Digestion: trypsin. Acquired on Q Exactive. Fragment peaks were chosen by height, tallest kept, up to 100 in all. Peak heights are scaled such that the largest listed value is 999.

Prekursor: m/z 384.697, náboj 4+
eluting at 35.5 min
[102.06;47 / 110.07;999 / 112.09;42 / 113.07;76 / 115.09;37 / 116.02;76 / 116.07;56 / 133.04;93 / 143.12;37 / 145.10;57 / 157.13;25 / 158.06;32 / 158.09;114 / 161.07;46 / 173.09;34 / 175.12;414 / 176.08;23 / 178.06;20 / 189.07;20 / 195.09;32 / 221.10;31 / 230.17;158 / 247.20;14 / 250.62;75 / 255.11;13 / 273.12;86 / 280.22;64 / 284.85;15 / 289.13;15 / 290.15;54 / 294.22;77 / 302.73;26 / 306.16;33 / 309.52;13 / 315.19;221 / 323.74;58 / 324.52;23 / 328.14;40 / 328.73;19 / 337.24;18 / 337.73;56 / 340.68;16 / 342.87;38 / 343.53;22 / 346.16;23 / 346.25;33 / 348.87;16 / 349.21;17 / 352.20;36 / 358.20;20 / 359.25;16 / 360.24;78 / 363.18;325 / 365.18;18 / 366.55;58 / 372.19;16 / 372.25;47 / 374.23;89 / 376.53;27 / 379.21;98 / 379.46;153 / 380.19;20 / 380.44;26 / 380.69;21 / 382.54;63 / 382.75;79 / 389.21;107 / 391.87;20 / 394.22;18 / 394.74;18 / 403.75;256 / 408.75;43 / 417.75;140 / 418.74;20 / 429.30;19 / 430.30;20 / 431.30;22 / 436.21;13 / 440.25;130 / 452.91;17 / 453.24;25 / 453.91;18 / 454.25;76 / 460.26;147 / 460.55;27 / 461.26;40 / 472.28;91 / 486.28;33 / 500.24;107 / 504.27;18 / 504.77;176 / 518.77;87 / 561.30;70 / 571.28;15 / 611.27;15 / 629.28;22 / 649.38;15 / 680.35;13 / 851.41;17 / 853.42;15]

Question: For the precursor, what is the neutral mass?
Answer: It is 1534.759 Da, since (m/z − 1.00728) × 4 gives that value.

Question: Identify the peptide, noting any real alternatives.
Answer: [+229.1629]-K[+229.1629]C[+57.0215]C[+57.0215]EHGMR (almost certain)

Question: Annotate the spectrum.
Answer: Imm-E = 102.06; Imm-H = 110.07; Imm-R-NH3 = 112.09; Imm-C(cam) = 133.04; y1-NH3 = 158.09; y1 = 175.12; tag ion = 230.17; y4^2 = 250.62; y2-NH3 = 289.13; b1^2 = 294.22; y2 = 306.16; y3-NH3 = 346.16; y3 = 363.18; b2^2 = 374.23; p-H2O^4 = 380.19; p-NH3^4 = 380.44; p-NH3^4 isotope = 380.69; b5^3 = 391.87; b3^2 = 454.25; y4 = 500.24; b4^2 = 518.77; y5-H2O = 611.27; y5 = 629.28

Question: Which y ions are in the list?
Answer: y1, y2, y3, y4 and y5.

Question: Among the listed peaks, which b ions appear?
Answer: b1, b2, b3, b4 and b5.

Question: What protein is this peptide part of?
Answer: Complement C3 (C3, A0ABI8ASK7), residues 693 to 700.